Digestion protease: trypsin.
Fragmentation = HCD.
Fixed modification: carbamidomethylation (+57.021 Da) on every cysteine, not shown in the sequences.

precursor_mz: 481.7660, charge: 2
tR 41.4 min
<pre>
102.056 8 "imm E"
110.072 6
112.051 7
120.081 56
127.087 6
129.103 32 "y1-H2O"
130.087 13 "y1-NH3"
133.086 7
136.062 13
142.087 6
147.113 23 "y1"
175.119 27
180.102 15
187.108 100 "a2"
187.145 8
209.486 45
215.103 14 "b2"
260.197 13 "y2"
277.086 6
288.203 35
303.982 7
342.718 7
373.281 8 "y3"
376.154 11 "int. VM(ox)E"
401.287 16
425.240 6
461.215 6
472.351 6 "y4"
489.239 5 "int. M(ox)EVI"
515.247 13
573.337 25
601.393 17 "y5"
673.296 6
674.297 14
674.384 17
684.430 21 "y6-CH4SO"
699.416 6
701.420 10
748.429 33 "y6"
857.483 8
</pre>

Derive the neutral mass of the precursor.
By the relation M = (m/z − 1.00728) × 2, M is 961.517 Da.

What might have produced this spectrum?
DVM(ox)EVILK
Reliability: confident, 99%

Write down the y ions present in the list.
y1, y2, y3, y4, y5 and y6.

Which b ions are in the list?
b2.